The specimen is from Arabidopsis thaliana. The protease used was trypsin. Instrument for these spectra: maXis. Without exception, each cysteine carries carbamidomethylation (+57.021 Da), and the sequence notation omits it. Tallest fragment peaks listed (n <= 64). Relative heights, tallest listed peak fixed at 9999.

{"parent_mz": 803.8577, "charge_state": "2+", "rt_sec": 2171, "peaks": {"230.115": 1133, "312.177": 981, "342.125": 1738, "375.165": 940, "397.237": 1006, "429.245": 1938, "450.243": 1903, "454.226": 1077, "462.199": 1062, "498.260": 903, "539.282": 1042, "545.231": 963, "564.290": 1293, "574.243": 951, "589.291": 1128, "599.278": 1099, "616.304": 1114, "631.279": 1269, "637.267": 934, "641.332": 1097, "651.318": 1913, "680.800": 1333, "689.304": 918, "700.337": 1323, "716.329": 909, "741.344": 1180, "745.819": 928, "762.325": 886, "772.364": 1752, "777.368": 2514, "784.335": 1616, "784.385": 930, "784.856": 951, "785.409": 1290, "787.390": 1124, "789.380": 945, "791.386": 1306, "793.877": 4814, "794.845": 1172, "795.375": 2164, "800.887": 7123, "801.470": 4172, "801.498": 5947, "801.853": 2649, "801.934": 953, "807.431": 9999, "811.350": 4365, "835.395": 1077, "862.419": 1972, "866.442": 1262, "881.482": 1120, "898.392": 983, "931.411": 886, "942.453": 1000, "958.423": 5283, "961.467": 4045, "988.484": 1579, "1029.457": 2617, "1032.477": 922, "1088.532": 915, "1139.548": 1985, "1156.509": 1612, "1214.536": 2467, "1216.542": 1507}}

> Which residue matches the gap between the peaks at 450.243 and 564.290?
The two peaks differ by 114.047; this matches asparagine (N), residue mass 114.043.

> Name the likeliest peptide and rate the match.
AASYGQAFCSNFQR (confidence 99%)

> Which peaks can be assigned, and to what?
y3 450.24
y4 564.29
y5 651.32
y6 811.35
y7 958.42
y8 1029.46
y10 1214.54
y11^2 689.30
b3 230.12
y11-NH3^2 680.80
b4-H2O 375.17
b7-H2O 631.28
precursor-H2O^2 794.85

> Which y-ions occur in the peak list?
y3, y4, y5, y6, y7, y8, y10 and y11.

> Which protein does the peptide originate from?
Protein VACUOLELESS1 (VCL1, Q93VQ0), residues 416 to 429 (other genes whose proteins hold it: 2).

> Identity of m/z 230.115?
Assignment for m/z 230.115: b3, i.e. the first 3 residues (AAS), charge 1+.